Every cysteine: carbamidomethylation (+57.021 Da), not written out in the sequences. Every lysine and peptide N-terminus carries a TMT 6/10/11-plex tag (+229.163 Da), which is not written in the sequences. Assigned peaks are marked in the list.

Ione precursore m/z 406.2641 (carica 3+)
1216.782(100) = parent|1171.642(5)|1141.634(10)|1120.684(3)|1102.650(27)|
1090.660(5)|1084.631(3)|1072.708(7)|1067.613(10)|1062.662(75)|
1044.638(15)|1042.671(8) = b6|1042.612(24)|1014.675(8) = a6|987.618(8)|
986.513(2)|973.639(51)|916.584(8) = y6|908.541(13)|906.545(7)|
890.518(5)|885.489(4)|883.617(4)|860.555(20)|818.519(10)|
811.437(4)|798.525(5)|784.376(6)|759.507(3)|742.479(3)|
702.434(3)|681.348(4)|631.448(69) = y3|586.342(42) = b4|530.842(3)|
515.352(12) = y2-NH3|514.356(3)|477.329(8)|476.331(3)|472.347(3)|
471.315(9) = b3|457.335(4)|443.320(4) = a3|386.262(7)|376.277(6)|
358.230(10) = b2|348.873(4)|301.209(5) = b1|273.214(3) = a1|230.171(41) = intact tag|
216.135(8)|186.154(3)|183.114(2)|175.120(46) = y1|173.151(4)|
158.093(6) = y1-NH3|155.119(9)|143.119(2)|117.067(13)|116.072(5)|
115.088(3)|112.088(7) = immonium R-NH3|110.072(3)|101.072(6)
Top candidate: AGLDVKR [85%]
Mods: only the fixed ones; Elemental formula: C48[13C]8H99N13[15N]2O14; Precursor error: -0.0 ppm; Share of listed intensity explained: 46%; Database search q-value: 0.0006; Protein: Chaperone protein DnaK (dnaK, Q0K757); Residues: 161-167; Order taken from the database: V5-K6

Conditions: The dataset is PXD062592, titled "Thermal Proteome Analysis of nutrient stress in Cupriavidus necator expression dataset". Material from Cupriavidus necator H16 was analysed. The sample: strain: H16; material: cells. Digestion: trypsin. Instrument: Q Exactive. Multiply charged fragments may be listed at their singly charged m/z, since the data were charge-deconvoluted.